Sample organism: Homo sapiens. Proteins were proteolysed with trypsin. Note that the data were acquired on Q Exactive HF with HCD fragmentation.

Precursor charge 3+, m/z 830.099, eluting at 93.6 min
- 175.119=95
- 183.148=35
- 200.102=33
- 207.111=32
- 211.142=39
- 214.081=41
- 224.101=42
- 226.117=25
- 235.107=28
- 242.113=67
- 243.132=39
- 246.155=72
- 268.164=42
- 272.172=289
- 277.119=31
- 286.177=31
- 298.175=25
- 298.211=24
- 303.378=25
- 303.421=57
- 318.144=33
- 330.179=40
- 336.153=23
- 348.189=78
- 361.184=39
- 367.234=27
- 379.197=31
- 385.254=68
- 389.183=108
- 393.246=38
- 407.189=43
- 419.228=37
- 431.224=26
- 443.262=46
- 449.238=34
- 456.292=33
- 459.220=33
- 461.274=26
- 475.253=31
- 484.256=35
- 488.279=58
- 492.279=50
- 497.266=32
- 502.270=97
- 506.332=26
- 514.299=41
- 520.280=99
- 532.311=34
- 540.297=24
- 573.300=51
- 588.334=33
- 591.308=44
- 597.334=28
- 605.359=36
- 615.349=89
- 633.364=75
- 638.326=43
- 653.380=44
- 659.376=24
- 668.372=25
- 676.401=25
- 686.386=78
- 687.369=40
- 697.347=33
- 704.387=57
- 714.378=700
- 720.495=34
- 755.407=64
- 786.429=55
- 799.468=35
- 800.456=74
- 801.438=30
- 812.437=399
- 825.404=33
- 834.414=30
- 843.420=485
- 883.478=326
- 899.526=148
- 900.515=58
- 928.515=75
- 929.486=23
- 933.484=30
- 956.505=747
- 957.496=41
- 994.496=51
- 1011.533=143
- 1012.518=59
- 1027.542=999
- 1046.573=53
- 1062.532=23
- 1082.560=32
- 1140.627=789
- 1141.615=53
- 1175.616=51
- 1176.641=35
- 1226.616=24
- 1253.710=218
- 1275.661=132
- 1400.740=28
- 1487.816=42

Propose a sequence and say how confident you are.
IPISIEFVFESGSAQAGGNQALPR
Confidence in the match: very strong

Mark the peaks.
y1 175.119, y2 272.172, y3 385.254, y4 456.292, y7 755.407, y8 812.437, y9 883.478, y10 1011.533, y11 1082.560, y13 1226.616, b2 211.142, b6 653.380, b7 800.456, b8 899.526, b9 1046.573, b10 1175.616, y10-NH3 994.496, b4-H2O 393.246, b5-H2O 506.332, a2 183.148, int. PIS 298.175, int. PISIEF 687.369